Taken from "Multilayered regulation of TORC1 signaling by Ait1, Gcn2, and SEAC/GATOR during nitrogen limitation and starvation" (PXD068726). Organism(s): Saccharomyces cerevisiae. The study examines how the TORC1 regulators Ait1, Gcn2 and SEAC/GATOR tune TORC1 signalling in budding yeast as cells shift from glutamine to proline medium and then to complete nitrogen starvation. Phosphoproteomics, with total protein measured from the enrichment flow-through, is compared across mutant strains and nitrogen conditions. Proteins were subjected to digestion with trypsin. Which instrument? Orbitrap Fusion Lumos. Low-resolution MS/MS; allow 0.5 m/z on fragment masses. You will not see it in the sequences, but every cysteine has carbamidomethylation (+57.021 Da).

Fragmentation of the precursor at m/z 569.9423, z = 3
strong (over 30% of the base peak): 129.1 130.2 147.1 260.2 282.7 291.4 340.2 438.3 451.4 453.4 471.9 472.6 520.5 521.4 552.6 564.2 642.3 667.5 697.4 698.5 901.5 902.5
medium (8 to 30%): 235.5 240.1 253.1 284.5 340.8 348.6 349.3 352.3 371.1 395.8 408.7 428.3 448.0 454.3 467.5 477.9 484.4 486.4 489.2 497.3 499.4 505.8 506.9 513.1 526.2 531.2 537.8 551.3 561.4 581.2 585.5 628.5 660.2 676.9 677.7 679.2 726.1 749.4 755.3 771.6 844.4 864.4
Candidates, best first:
1. IRS(+79.97)NQQGFGNHEIK, probability 0.99
Molecular formula: C69H111N24O25P; Calculated mass: 1706.7890 Da; Precursor mass error: +9.4 ppm; Species: Saccharomyces cerevisiae
Assignments:
147.1,y1 +K
260.2,y2 +I
697.4,y6
349.3,y6^2+
844.4,y7 +F
901.5,y8 +G
451.4,y8^2+
551.3,b4
679.2,b5 +Q
340.2,b5^2+
864.4,b7 +QG
660.2,b11^2+
521.4,b13^3+ +EI
129.1,y1-H2O
253.1,b2-NH3
291.4,b5-H3PO4^2+
497.3,b8-H2O^2+
564.2,p-H2O^3+
902.5,y8 iso1